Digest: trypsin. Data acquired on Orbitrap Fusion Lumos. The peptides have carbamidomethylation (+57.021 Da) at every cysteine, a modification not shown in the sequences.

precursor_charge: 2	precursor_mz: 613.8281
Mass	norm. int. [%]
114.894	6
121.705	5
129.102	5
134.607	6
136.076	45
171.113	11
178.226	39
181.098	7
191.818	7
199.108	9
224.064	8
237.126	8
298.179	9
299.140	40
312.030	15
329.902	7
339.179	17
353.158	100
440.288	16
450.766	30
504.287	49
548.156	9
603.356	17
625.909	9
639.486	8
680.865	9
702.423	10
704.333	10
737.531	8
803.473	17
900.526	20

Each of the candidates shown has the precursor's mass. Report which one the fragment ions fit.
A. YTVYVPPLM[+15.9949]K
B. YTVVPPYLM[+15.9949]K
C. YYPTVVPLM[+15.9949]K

C, which is YYPTVVPLM[+15.9949]K.

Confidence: secure
What each peak is:
- 504.287: y4
- 603.356: y5
- 702.423: y6
- 803.473: y7
- 900.526: y8
- 450.766: y8^2
- 129.102: y1-18
- 440.288: y4-64
- 299.140: a2
- 171.113: int. PT-28
- 181.098: int. PT-18
- 199.108: int. PT
- 298.179: int. PTV
- 136.076: Y immonium